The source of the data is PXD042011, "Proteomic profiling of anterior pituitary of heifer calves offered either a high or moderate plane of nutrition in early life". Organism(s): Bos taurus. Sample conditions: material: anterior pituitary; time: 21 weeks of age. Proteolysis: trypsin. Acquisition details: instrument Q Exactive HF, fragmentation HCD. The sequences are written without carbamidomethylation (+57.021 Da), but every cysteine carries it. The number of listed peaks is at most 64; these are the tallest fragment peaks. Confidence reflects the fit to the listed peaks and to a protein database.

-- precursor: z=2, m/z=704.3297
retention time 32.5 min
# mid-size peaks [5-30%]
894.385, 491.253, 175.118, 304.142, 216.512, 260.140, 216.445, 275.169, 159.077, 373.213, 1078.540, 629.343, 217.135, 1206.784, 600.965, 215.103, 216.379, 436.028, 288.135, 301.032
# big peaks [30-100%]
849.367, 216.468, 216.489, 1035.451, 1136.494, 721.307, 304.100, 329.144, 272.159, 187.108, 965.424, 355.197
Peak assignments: y1 at 175.118 | y4 at 491.253 | y6 at 721.307 | y7 at 849.367 | y8 at 1035.451 | y9 at 1136.494 | b2 at 159.077 | b3 at 272.159 | b4 at 373.213 | b4-H2O at 355.197 | internal-TW-CO at 260.140 | internal-TW at 288.135
Best candidate: TGLTWQDDSTQR
Confidence in the match: 0.99
Mods: none
Calculated mass: 1406.6426 Da
Error: +1.6 ppm
Explained intensity: 45%
Cleavages seen: 7 of 11
Observed mass: 1406.645 Da